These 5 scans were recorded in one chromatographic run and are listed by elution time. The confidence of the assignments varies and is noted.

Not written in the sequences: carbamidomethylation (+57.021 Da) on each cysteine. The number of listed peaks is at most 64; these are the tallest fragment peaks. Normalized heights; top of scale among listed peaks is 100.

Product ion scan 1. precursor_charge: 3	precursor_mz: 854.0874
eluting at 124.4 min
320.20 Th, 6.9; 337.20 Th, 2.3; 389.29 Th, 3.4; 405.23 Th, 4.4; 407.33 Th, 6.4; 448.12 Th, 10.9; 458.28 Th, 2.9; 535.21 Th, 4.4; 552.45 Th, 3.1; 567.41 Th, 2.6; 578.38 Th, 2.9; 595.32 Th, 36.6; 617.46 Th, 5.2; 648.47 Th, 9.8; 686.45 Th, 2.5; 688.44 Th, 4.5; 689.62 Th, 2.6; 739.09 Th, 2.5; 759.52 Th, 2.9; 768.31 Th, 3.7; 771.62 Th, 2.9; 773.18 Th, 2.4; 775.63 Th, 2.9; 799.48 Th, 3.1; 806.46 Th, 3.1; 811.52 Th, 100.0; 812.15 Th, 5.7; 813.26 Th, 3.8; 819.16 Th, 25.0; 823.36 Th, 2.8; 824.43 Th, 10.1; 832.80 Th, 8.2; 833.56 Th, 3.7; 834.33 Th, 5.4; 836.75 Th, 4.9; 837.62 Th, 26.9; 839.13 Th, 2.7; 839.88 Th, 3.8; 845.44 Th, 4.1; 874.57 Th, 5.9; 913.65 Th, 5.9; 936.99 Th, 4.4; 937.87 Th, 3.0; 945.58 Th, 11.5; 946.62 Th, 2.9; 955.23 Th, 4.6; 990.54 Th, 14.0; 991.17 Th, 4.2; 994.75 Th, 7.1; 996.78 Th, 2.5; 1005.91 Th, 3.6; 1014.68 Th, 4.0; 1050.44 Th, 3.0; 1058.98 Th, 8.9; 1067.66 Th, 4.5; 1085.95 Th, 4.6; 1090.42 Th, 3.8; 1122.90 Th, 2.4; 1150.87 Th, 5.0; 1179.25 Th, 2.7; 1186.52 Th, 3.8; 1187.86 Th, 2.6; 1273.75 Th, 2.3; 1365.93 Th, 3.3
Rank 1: (carb)-SADQQLQVTATTSQIADAAENIGGK [medium, 80%]
Labelled peaks:
320.20 Th, 6.9 [?]; 337.20 Th, 2.3 [?]; 389.29 Th, 3.4 [?]; 405.23 Th, 4.4 [?]; 407.33 Th, 6.4 [?]; 448.12 Th, 10.9 [?]; 458.28 Th, 2.9 [?]; 535.21 Th, 4.4 [?]; 552.45 Th, 3.1 [?]; 567.41 Th, 2.6 [?]; 578.38 Th, 2.9 [?]; 595.32 Th, 36.6 [?]; 617.46 Th, 5.2 [y6]; 648.47 Th, 9.8 [?]; 686.45 Th, 2.5 [b6]; 688.44 Th, 4.5 [y7]; 689.62 Th, 2.6 [y7 isotope]; 739.09 Th, 2.5 [?]; 759.52 Th, 2.9 [y8]; 768.31 Th, 3.7 [?]; 771.62 Th, 2.9 [?]; 773.18 Th, 2.4 [?]; 775.63 Th, 2.9 [?]; 799.48 Th, 3.1 [?]; 806.46 Th, 3.1 [?]; 811.52 Th, 100.0 [?]; 812.15 Th, 5.7 [?]; 813.26 Th, 3.8 [?]; 819.16 Th, 25.0 [?]; 823.36 Th, 2.8 [?]; 824.43 Th, 10.1 [y17++]; 832.80 Th, 8.2 [?]; 833.56 Th, 3.7 [?]; 834.33 Th, 5.4 [?]; 836.75 Th, 4.9 [?]; 837.62 Th, 26.9 [?]; 839.13 Th, 2.7 [?]; 839.88 Th, 3.8 [?]; 845.44 Th, 4.1 [?]; 874.57 Th, 5.9 [y9]; 913.65 Th, 5.9 [b8]; 936.99 Th, 4.4 [?]; 937.87 Th, 3.0 [?]; 945.58 Th, 11.5 [y10]; 946.62 Th, 2.9 [y10 isotope]; 955.23 Th, 4.6 [?]; 990.54 Th, 14.0 [?]; 991.17 Th, 4.2 [?]; 994.75 Th, 7.1 [y20++]; 996.78 Th, 2.5 [?]; 1005.91 Th, 3.6 [?]; 1014.68 Th, 4.0 [b9]; 1050.44 Th, 3.0 [?]; 1058.98 Th, 8.9 [y21++]; 1067.66 Th, 4.5 [b10-H2O]; 1085.95 Th, 4.6 [?]; 1090.42 Th, 3.8 [?]; 1122.90 Th, 2.4 [y22++]; 1150.87 Th, 5.0 [b22++]; 1179.25 Th, 2.7 [b23++]; 1186.52 Th, 3.8 [?]; 1187.86 Th, 2.6 [?]; 1273.75 Th, 2.3 [y13]; 1365.93 Th, 3.3 [?]

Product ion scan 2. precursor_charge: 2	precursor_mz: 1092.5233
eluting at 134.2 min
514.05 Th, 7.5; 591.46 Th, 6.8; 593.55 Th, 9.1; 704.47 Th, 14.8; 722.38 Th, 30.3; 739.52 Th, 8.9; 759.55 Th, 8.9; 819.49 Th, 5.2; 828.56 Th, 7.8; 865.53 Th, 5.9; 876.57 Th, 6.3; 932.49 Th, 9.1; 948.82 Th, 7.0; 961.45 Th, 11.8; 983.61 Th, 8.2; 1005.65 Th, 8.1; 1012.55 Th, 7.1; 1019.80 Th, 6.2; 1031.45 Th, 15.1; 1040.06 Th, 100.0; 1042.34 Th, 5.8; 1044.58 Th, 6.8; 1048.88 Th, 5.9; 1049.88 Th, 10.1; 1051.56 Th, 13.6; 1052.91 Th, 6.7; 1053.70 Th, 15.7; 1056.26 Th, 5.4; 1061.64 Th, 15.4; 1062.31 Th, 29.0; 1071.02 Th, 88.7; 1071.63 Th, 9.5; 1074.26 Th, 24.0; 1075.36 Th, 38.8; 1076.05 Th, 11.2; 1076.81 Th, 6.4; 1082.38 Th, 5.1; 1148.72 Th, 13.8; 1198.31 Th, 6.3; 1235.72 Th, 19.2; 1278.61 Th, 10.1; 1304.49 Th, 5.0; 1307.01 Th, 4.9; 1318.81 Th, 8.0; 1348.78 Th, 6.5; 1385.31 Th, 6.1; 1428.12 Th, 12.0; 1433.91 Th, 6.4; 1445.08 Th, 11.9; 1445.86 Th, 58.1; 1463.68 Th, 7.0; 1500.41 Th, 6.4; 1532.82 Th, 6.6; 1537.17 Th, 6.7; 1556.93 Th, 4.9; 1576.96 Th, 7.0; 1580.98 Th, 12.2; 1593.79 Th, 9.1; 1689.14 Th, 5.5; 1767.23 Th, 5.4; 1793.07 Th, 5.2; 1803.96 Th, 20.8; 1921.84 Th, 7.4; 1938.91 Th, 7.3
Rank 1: (carb)-HTVDNEPLSSLEDLTDEVK [fairly high, 85%]
Labelled peaks:
514.05 Th, 7.5 [?]; 591.46 Th, 6.8 [y5]; 593.55 Th, 9.1 [?]; 704.47 Th, 14.8 [y6]; 722.38 Th, 30.3 [b6-NH3]; 739.52 Th, 8.9 [b6]; 759.55 Th, 8.9 [?]; 819.49 Th, 5.2 [?]; 828.56 Th, 7.8 [?]; 865.53 Th, 5.9 [?]; 876.57 Th, 6.3 [?]; 932.49 Th, 9.1 [b8-NH3]; 948.82 Th, 7.0 [?]; 961.45 Th, 11.8 [?]; 983.61 Th, 8.2 [?]; 1005.65 Th, 8.1 [?]; 1012.55 Th, 7.1 [?]; 1019.80 Th, 6.2 [?]; 1031.45 Th, 15.1 [?]; 1040.06 Th, 100.0 [?]; 1042.34 Th, 5.8 [?]; 1044.58 Th, 6.8 [y9-NH3]; 1048.88 Th, 5.9 [?]; 1049.88 Th, 10.1 [?]; 1051.56 Th, 13.6 [?]; 1052.91 Th, 6.7 [?]; 1053.70 Th, 15.7 [?]; 1056.26 Th, 5.4 [?]; 1061.64 Th, 15.4 [y9]; 1062.31 Th, 29.0 [?]; 1071.02 Th, 88.7 [?]; 1071.63 Th, 9.5 [?]; 1074.26 Th, 24.0 [?]; 1075.36 Th, 38.8 [?]; 1076.05 Th, 11.2 [?]; 1076.81 Th, 6.4 [?]; 1082.38 Th, 5.1 [?]; 1148.72 Th, 13.8 [y10]; 1198.31 Th, 6.3 [?]; 1235.72 Th, 19.2 [y11]; 1278.61 Th, 10.1 [?]; 1304.49 Th, 5.0 [?]; 1307.01 Th, 4.9 [?]; 1318.81 Th, 8.0 [?]; 1348.78 Th, 6.5 [?]; 1385.31 Th, 6.1 [?]; 1428.12 Th, 12.0 [?]; 1433.91 Th, 6.4 [?]; 1445.08 Th, 11.9 [?]; 1445.86 Th, 58.1 [y13]; 1463.68 Th, 7.0 [b13-NH3]; 1500.41 Th, 6.4 [?]; 1532.82 Th, 6.6 [?]; 1537.17 Th, 6.7 [?]; 1556.93 Th, 4.9 [y14-H2O]; 1576.96 Th, 7.0 [?]; 1580.98 Th, 12.2 [?]; 1593.79 Th, 9.1 [b14]; 1689.14 Th, 5.5 [?]; 1767.23 Th, 5.4 [?]; 1793.07 Th, 5.2 [?]; 1803.96 Th, 20.8 [y16]; 1921.84 Th, 7.4 [b17-NH3]; 1938.91 Th, 7.3 [b17]

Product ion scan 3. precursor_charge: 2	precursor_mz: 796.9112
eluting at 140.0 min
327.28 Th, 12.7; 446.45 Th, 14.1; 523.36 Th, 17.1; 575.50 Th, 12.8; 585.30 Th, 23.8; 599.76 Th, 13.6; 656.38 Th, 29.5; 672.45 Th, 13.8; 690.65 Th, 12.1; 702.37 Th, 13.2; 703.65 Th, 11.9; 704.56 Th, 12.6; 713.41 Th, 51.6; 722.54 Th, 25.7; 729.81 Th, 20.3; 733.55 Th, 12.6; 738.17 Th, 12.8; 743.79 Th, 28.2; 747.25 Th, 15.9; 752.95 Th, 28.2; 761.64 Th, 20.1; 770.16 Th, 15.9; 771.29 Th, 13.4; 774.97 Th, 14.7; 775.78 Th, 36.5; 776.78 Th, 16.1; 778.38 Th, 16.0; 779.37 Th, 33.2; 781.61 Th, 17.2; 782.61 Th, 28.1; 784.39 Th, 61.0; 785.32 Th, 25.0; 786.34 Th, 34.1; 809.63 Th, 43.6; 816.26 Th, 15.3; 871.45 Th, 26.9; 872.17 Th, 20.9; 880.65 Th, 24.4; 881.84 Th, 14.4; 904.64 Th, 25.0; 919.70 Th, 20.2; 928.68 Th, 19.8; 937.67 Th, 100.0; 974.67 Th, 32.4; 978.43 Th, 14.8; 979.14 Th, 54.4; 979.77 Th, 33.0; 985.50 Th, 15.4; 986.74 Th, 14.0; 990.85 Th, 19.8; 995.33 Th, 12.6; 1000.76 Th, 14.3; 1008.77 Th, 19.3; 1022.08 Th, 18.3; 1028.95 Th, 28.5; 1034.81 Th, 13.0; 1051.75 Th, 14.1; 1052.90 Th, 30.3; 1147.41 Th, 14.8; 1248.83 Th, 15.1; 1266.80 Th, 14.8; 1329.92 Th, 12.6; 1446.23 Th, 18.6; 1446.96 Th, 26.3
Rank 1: (carb)-AVLEEAGASFETVVK [fairly high, 90%]
Labelled peaks:
327.28 Th, 12.7 [b3]; 446.45 Th, 14.1 [y4]; 523.36 Th, 17.1 [?]; 575.50 Th, 12.8 [y5]; 585.30 Th, 23.8 [b5]; 599.76 Th, 13.6 [?]; 656.38 Th, 29.5 [b6]; 672.45 Th, 13.8 [?]; 690.65 Th, 12.1 [y13++]; 702.37 Th, 13.2 [?]; 703.65 Th, 11.9 [?]; 704.56 Th, 12.6 [y6-H2O]; 713.41 Th, 51.6 [b7]; 722.54 Th, 25.7 [y6]; 729.81 Th, 20.3 [?]; 733.55 Th, 12.6 [?]; 738.17 Th, 12.8 [?]; 743.79 Th, 28.2 [?]; 747.25 Th, 15.9 [?]; 752.95 Th, 28.2 [?]; 761.64 Th, 20.1 [?]; 770.16 Th, 15.9 [?]; 771.29 Th, 13.4 [?]; 774.97 Th, 14.7 [?]; 775.78 Th, 36.5 [?]; 776.78 Th, 16.1 [?]; 778.38 Th, 16.0 [?]; 779.37 Th, 33.2 [?]; 781.61 Th, 17.2 [?]; 782.61 Th, 28.1 [?]; 784.39 Th, 61.0 [b8]; 785.32 Th, 25.0 [b8 isotope]; 786.34 Th, 34.1 [?]; 809.63 Th, 43.6 [y7]; 816.26 Th, 15.3 [?]; 871.45 Th, 26.9 [b9]; 872.17 Th, 20.9 [?]; 880.65 Th, 24.4 [y8]; 881.84 Th, 14.4 [y8 isotope]; 904.64 Th, 25.0 [?]; 919.70 Th, 20.2 [?]; 928.68 Th, 19.8 [?]; 937.67 Th, 100.0 [y9]; 974.67 Th, 32.4 [?]; 978.43 Th, 14.8 [?]; 979.14 Th, 54.4 [?]; 979.77 Th, 33.0 [?]; 985.50 Th, 15.4 [?]; 986.74 Th, 14.0 [?]; 990.85 Th, 19.8 [?]; 995.33 Th, 12.6 [?]; 1000.76 Th, 14.3 [?]; 1008.77 Th, 19.3 [y10]; 1022.08 Th, 18.3 [?]; 1028.95 Th, 28.5 [?]; 1034.81 Th, 13.0 [?]; 1051.75 Th, 14.1 [?]; 1052.90 Th, 30.3 [?]; 1147.41 Th, 14.8 [?]; 1248.83 Th, 15.1 [b12 or y12-H2O]; 1266.80 Th, 14.8 [y12]; 1329.92 Th, 12.6 [?]; 1446.23 Th, 18.6 [?]; 1446.96 Th, 26.3 [b14]

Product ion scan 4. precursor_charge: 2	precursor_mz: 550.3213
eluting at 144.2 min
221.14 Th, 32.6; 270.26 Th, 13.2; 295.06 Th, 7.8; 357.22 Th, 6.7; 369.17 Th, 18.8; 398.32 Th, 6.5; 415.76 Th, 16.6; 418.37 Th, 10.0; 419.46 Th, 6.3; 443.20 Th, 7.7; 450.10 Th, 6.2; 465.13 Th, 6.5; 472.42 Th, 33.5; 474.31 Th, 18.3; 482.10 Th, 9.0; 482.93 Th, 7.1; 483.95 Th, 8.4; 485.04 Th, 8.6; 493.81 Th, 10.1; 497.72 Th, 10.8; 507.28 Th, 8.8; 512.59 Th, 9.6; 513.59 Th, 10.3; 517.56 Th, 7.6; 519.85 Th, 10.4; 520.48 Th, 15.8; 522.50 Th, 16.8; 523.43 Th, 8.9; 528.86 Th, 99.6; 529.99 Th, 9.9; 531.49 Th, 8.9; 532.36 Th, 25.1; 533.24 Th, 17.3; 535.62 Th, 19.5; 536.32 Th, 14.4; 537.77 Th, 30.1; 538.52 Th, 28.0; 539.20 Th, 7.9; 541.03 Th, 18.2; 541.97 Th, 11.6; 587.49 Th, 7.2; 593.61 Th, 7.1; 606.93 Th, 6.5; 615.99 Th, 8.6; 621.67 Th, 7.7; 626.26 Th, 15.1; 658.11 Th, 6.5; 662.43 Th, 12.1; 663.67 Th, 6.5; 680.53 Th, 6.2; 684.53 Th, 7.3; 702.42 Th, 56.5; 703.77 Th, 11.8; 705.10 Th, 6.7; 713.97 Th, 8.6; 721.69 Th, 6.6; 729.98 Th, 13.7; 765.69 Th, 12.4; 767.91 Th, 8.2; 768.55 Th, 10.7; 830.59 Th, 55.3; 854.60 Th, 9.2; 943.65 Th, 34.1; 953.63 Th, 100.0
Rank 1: (carb)-LLQDIDLVK [fairly high, 85%]
Labelled peaks:
221.14 Th, 32.6 [?]; 270.26 Th, 13.2 [b2]; 295.06 Th, 7.8 [?]; 357.22 Th, 6.7 [?]; 369.17 Th, 18.8 [?]; 398.32 Th, 6.5 [b3]; 415.76 Th, 16.6 [y7++]; 418.37 Th, 10.0 [?]; 419.46 Th, 6.3 [?]; 443.20 Th, 7.7 [?]; 450.10 Th, 6.2 [?]; 465.13 Th, 6.5 [?]; 472.42 Th, 33.5 [y8++]; 474.31 Th, 18.3 [y4]; 482.10 Th, 9.0 [?]; 482.93 Th, 7.1 [?]; 483.95 Th, 8.4 [?]; 485.04 Th, 8.6 [?]; 493.81 Th, 10.1 [?]; 497.72 Th, 10.8 [?]; 507.28 Th, 8.8 [?]; 512.59 Th, 9.6 [?]; 513.59 Th, 10.3 [?]; 517.56 Th, 7.6 [?]; 519.85 Th, 10.4 [?]; 520.48 Th, 15.8 [?]; 522.50 Th, 16.8 [?]; 523.43 Th, 8.9 [?]; 528.86 Th, 99.6 [?]; 529.99 Th, 9.9 [?]; 531.49 Th, 8.9 [?]; 532.36 Th, 25.1 [?]; 533.24 Th, 17.3 [?]; 535.62 Th, 19.5 [?]; 536.32 Th, 14.4 [?]; 537.77 Th, 30.1 [?]; 538.52 Th, 28.0 [?]; 539.20 Th, 7.9 [?]; 541.03 Th, 18.2 [?]; 541.97 Th, 11.6 [?]; 587.49 Th, 7.2 [y5]; 593.61 Th, 7.1 [?]; 606.93 Th, 6.5 [?]; 615.99 Th, 8.6 [?]; 621.67 Th, 7.7 [?]; 626.26 Th, 15.1 [b5]; 658.11 Th, 6.5 [?]; 662.43 Th, 12.1 [?]; 663.67 Th, 6.5 [?]; 680.53 Th, 6.2 [?]; 684.53 Th, 7.3 [y6-H2O]; 702.42 Th, 56.5 [y6]; 703.77 Th, 11.8 [?]; 705.10 Th, 6.7 [?]; 713.97 Th, 8.6 [?]; 721.69 Th, 6.6 [?]; 729.98 Th, 13.7 [?]; 765.69 Th, 12.4 [?]; 767.91 Th, 8.2 [?]; 768.55 Th, 10.7 [?]; 830.59 Th, 55.3 [y7]; 854.60 Th, 9.2 [b7]; 943.65 Th, 34.1 [y8]; 953.63 Th, 100.0 [b8]

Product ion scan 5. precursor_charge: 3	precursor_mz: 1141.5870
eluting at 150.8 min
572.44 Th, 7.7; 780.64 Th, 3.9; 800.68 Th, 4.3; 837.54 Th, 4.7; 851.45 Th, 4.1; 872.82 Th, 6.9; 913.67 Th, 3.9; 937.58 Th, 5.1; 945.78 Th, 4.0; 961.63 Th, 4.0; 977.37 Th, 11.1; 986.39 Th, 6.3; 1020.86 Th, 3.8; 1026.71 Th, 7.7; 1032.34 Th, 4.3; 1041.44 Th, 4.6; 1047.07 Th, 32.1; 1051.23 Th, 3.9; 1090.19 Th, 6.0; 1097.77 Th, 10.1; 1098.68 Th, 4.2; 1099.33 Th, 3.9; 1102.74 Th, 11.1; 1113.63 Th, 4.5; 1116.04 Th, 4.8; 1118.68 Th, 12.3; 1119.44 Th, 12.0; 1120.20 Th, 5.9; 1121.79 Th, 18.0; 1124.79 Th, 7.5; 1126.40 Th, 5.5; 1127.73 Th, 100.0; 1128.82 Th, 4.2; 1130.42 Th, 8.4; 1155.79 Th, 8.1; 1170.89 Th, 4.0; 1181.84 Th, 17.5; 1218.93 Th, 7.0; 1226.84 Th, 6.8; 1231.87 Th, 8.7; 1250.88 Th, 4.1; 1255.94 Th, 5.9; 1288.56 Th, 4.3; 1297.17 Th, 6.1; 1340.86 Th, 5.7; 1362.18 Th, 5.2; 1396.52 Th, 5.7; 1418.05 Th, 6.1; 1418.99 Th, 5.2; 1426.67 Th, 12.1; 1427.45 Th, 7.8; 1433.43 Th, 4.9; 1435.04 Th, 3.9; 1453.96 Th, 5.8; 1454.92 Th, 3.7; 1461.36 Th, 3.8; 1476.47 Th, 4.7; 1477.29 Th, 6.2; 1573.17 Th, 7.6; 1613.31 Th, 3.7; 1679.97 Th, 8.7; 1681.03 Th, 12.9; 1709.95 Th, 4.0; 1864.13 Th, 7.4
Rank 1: (carb)-LEGTFTRLPERSELAPEINEALIVEFYSR [medium, 75%]
Labelled peaks:
572.44 Th, 7.7 [y4]; 780.64 Th, 3.9 [b13++]; 800.68 Th, 4.3 [?]; 837.54 Th, 4.7 [?]; 851.45 Th, 4.1 [?]; 872.82 Th, 6.9 [b15++]; 913.67 Th, 3.9 [y7]; 937.58 Th, 5.1 [?]; 945.78 Th, 4.0 [?]; 961.63 Th, 4.0 [b8]; 977.37 Th, 11.1 [?]; 986.39 Th, 6.3 [?]; 1020.86 Th, 3.8 [?]; 1026.71 Th, 7.7 [y8]; 1032.34 Th, 4.3 [?]; 1041.44 Th, 4.6 [?]; 1047.07 Th, 32.1 [?]; 1051.23 Th, 3.9 [?]; 1090.19 Th, 6.0 [?]; 1097.77 Th, 10.1 [y9]; 1098.68 Th, 4.2 [y9 isotope]; 1099.33 Th, 3.9 [b19++]; 1102.74 Th, 11.1 [?]; 1113.63 Th, 4.5 [?]; 1116.04 Th, 4.8 [?]; 1118.68 Th, 12.3 [y19++]; 1119.44 Th, 12.0 [?]; 1120.20 Th, 5.9 [?]; 1121.79 Th, 18.0 [?]; 1124.79 Th, 7.5 [?]; 1126.40 Th, 5.5 [?]; 1127.73 Th, 100.0 [?]; 1128.82 Th, 4.2 [?]; 1130.42 Th, 8.4 [?]; 1155.79 Th, 8.1 [?]; 1170.89 Th, 4.0 [?]; 1181.84 Th, 17.5 [?]; 1218.93 Th, 7.0 [?]; 1226.84 Th, 6.8 [y10]; 1231.87 Th, 8.7 [y21++]; 1250.88 Th, 4.1 [?]; 1255.94 Th, 5.9 [b22++]; 1288.56 Th, 4.3 [?]; 1297.17 Th, 6.1 [?]; 1340.86 Th, 5.7 [y11]; 1362.18 Th, 5.2 [?]; 1396.52 Th, 5.7 [?]; 1418.05 Th, 6.1 [?]; 1418.99 Th, 5.2 [?]; 1426.67 Th, 12.1 [b25++]; 1427.45 Th, 7.8 [?]; 1433.43 Th, 4.9 [?]; 1435.04 Th, 3.9 [?]; 1453.96 Th, 5.8 [y12]; 1454.92 Th, 3.7 [y12 isotope]; 1461.36 Th, 3.8 [?]; 1476.47 Th, 4.7 [?]; 1477.29 Th, 6.2 [?]; 1573.17 Th, 7.6 [?]; 1613.31 Th, 3.7 [?]; 1679.97 Th, 8.7 [y14]; 1681.03 Th, 12.9 [?]; 1709.95 Th, 4.0 [?]; 1864.13 Th, 7.4 [y16]

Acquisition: This one is from Bacillus subtilis subsp. subtilis str. 168. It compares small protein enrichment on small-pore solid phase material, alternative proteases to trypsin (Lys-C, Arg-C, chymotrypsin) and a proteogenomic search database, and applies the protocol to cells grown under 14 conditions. Recorded for this sample: strain: 168 trp+; material: cells; extract: Lys-C digest; method: LTQ Orbitrap Elite, CID. Proteins were subjected to digestion with trypsin. Precursors were fragmented using CID. Expect fragment mass errors of up to 0.5 m/z.